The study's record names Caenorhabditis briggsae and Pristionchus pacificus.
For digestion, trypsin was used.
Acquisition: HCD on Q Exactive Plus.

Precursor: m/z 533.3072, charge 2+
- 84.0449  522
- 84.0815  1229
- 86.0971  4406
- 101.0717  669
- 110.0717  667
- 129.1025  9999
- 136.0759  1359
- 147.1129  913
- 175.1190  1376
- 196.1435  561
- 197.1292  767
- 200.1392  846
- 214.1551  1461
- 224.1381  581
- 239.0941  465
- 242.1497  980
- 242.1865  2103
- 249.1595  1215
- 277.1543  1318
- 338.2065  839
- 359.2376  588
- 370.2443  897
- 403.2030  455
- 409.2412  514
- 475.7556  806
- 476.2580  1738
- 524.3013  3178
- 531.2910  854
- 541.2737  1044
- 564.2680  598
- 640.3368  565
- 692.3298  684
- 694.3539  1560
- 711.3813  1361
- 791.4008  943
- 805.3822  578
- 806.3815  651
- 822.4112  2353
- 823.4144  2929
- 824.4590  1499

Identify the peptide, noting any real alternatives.
1. QLIAVHQEK (firm)

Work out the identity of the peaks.
- 147.1129: y1
- 541.2737: y4
- 640.3368: y5
- 711.3813: y6
- 824.4590: y7
- 242.1497: b2
- 129.1025: y1-H2O
- 694.3539: y6-NH3
- 224.1381: b2-H2O
- 338.2065: b3-NH3
- 409.2412: b4-NH3
- 101.0717: a1
- 214.1551: a2
- 524.3013: prec-H2O²⁺
- 84.0449: imm(E-H2O)
- 84.0815: imm(K-NH3)
- 86.0971: imm(L/I)
- 110.0717: imm(H)

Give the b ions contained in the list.
b2.

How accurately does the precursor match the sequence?
Theory gives m/z 533.3062; the error is then +1.9 ppm.